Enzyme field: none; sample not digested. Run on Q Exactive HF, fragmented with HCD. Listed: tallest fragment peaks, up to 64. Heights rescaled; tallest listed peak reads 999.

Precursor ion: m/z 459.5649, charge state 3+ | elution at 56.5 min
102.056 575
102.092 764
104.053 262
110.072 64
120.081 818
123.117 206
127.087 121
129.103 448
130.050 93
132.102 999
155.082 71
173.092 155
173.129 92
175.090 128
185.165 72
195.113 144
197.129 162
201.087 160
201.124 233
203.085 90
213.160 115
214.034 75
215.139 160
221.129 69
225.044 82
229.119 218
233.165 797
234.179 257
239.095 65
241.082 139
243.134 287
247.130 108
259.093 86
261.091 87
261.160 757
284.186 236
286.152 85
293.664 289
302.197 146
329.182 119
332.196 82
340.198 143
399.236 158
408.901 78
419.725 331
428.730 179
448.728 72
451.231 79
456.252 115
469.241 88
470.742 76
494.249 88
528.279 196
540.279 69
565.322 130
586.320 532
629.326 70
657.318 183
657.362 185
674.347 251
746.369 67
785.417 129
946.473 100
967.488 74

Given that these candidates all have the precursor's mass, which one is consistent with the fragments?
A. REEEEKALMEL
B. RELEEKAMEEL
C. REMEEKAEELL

(B)

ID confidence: 0.99
Peak labels:
| m/z | ion |
|---|---|
| 132.10 | y1 |
| 286.15 | b2 |
| 399.24 | b3 |
| 528.28 | b4 |
| 657.32 | b5 |
| 785.42 | b6 |
| 428.73 | b7^2+ |
| 494.25 | b8^2+ |
| 243.13 | y2-H2O |
| 419.73 | b7-H2O^2+ |
| 629.33 | a5 |
| 329.18 | int(EKA) |
| 102.06 | E immonium |
| 104.05 | M immonium |